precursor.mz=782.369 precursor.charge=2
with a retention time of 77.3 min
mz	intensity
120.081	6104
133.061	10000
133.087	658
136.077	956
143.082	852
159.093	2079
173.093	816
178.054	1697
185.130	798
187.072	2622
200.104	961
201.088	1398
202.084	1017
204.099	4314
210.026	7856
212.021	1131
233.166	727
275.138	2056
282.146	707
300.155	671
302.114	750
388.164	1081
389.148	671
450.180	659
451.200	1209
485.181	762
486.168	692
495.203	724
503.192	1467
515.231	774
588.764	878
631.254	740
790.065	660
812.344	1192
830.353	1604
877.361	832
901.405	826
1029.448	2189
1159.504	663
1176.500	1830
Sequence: EAVDDTAGAAQFIAAN
How sure: 99%
Also possible: none
PTMs: none | Elemental formula: C66H102N18O26 | Monoisotopic mass: 1562.7213 Da | Intensity explained: 60% | Bonds covered: 10 of 15 | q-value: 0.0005 | Order taken from the database: E1-A2, D4-T6, A7-A9
Explained peaks: 120.081 F immonium | 133.061 y_1 | 143.082 AA internal | 173.093 a_2 | 185.130 IA internal | 187.072 y_2-NH3 | 200.104 AQ internal | 201.088 b_2 | 204.099 y_2 | 275.138 y_3 | 282.146 b_3-H2O | 300.155 b_3 | 631.254 b_6 | 812.344 b_9-H2O | 830.353 b_9 | 901.405 b_10 | 1029.448 b_11 | 1159.504 b_12-NH3 | 1176.500 b_12

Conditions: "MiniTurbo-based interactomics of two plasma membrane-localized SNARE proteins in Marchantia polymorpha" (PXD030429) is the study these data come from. organism=Marchantia polymorpha. Enzyme used for proteolysis: trypsin. Mass spectrometer Q Exactive, fragmentation HCD.